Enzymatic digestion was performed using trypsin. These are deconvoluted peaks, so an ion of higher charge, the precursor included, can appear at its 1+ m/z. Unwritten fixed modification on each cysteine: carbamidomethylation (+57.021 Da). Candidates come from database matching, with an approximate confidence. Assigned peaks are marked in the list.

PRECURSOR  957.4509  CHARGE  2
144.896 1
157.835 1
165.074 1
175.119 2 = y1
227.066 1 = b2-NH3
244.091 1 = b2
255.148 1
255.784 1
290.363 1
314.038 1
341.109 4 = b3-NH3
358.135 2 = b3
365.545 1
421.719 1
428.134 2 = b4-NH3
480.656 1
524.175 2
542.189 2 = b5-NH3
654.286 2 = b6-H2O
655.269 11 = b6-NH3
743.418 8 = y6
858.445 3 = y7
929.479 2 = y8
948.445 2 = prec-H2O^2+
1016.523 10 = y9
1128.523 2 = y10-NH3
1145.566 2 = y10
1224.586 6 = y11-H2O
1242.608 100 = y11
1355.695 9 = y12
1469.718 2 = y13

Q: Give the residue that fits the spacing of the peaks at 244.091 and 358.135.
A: The step is 114.044; asparagine (N) has residue mass 114.043 and matches it.

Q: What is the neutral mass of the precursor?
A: The value is 1912.887 Da, the product of (m/z − 1.00728) and 2.

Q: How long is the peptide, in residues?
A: The peptide is 17 residues long.

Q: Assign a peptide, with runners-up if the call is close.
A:
1) QDNSNLPESADQNNVLR, secure